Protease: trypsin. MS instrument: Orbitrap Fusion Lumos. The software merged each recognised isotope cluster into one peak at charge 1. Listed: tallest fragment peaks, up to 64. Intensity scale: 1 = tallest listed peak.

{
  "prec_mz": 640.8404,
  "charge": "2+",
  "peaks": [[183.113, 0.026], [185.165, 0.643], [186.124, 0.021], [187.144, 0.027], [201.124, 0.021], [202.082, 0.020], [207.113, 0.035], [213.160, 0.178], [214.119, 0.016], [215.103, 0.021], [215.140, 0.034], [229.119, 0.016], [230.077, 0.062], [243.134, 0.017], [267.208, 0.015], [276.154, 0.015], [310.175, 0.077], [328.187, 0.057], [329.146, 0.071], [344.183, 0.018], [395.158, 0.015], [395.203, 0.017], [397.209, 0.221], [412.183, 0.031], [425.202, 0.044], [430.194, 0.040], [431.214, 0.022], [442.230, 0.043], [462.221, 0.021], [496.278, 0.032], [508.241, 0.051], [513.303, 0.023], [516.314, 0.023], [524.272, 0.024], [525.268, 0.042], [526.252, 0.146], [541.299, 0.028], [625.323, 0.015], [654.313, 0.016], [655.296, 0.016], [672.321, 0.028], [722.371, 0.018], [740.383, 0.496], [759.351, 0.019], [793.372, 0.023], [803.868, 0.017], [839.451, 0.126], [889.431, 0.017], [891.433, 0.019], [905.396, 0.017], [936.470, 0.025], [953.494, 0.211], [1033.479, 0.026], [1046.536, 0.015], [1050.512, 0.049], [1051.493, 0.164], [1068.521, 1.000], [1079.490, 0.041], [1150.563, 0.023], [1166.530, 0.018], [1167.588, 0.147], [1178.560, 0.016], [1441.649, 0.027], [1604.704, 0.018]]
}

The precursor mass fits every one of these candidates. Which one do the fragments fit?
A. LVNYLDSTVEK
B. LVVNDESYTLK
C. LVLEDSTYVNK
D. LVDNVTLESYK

D fits best.

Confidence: firm
Peak labels:
310.175 y2
397.209 y3
526.252 y4
740.383 y6
839.451 y7
953.494 y8
1068.521 y9
1167.588 y10
213.160 b2
328.187 b3
442.230 b4
541.299 b5
508.241 y4-H2O
722.371 y6-H2O
936.470 y8-NH3
1050.512 y9-H2O
1051.493 y9-NH3
1150.563 y10-NH3
425.202 b4-NH3
524.272 b5-NH3
625.323 b6-NH3
185.165 a2
513.303 a5
183.113 int. VT-H2O
186.124 int. NV-CO
187.144 int. TL-CO
201.124 int. VT
202.082 int. DN-CO
214.119 int. NV
215.103 int. VD
215.140 int. TL
230.077 int. DN
243.134 int. LE
329.146 int. VDN
344.183 int. TLE
430.194 int. DNVT
431.214 int. TLES